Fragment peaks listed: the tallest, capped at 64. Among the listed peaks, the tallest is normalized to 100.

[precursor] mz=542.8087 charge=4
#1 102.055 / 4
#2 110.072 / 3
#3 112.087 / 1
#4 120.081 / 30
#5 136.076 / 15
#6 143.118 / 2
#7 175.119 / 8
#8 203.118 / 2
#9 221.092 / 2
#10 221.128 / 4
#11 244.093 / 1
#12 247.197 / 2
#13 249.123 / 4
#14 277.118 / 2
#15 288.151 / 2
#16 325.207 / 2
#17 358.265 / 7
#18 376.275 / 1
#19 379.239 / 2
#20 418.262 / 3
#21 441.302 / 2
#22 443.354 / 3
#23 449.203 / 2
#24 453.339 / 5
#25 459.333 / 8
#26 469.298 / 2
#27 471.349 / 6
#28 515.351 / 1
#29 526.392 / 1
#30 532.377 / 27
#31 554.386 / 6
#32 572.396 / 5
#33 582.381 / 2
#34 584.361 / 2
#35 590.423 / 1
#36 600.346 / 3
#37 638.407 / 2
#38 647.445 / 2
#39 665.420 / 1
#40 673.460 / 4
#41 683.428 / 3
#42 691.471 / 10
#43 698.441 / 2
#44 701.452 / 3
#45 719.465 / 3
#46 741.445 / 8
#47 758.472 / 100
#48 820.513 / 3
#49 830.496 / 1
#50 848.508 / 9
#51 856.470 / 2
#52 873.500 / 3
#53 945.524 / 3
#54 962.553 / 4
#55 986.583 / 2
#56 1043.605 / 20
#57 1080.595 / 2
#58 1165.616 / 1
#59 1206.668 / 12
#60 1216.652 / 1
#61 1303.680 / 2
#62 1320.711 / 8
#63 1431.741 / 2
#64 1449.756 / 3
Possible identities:
* [TMT6plex]-KLTFENYGLDPEK[TMT6plex]R (confidence 99%)
Elemental formula: C93[13C]8H160N22[15N]2O28
Monoisotopic mass: 2167.2043 Da
Explained intensity: 86%
Backbone bonds with an ion: 12 of 13
Source protein: Transketolase (tkt, P66962)
Residues: 271-284
Measured neutral mass: 2167.206 Da
Annotation: immonium E = 102.06, immonium R-NH3 = 112.09, immonium F = 120.08, immonium Y = 136.08, y1 = 175.12, internal YG = 221.09, internal TF-CO = 221.13, internal EN = 244.09, internal TF = 249.12, internal FE = 277.12, b1 = 358.27, a2 = 443.35, internal YGLD = 449.20, b2-H2O = 453.34, b2 = 471.35, y2-NH3 = 515.35, y2 = 532.38, b3-H2O = 554.39, b3 = 572.40, internal PEK[TMT6plex] = 584.36, a4 = 691.47, b4-H2O = 701.45, b4 = 719.47, y4-NH3 = 741.45, y4 = 758.47, a5 = 820.51, b5-H2O = 830.50, b5 = 848.51, y5-NH3 = 856.47, y5 = 873.50, b6-NH3 = 945.52, b6 = 962.55, y6 = 986.58, y7 = 1043.61, b8-NH3 = 1165.62, y8 = 1206.67, y9-NH3 = 1303.68, y9 = 1320.71, y10-H2O = 1431.74, y10 = 1449.76

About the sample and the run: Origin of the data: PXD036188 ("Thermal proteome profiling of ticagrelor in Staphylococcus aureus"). The sample was prepared from Staphylococcus aureus. Experimental condition: tmt mix: ticagrelor doses and temperatures (2D thermal proteome profiling). Proteins were proteolysed with trypsin. The measurements were made on Q Exactive.